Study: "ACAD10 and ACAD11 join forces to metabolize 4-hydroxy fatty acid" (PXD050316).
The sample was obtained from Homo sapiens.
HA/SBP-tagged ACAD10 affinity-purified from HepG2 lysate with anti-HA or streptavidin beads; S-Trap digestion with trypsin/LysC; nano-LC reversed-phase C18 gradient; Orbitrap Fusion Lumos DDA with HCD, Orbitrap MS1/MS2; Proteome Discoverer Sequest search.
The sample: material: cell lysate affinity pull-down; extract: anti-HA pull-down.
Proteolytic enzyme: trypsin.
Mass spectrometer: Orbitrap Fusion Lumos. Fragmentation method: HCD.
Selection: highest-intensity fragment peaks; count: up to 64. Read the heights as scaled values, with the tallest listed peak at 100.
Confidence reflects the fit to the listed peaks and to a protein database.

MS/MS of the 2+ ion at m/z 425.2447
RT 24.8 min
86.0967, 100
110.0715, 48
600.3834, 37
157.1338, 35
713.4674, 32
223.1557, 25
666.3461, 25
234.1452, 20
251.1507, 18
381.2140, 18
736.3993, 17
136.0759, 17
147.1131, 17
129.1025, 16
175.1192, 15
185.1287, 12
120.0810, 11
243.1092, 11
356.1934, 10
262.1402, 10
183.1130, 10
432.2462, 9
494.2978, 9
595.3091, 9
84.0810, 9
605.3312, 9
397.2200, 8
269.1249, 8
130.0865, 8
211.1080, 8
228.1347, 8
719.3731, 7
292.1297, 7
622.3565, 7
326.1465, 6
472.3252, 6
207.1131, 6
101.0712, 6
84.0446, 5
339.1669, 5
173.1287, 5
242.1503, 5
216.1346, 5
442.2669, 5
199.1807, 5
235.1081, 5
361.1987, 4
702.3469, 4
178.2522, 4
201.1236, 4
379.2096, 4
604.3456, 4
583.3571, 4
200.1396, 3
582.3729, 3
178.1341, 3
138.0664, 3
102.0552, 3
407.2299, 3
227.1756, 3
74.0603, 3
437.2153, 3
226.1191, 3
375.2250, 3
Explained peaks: 147.11: y1 +K; 234.15: y2 +S; 381.21: y3 +F; 494.30: y4 +L; 622.36: y5 +Q; 736.40: y6 +N; 228.13: b2 +LN; 356.19: b3 +Q; 129.10: y1-18; 130.09: y1-17; 216.13: y2-18; 604.35: y5-18; 605.33: y5-17; 719.37: y6-17; 211.11: b2-17; 339.17: b3-17; 200.14: a2; 84.04: immonium Q-17; 84.08: immonium K-17; 86.10: immonium L/I; 101.07: immonium Q; 120.08: immonium F
Top candidate: LNQLFSK
Probability correct: 99%
Calculated monoisotopic mass: 848.4756 Da | Precursor error: -0.9 ppm | Bonds covered: 6 of 6 | Residues the ladder does not order: none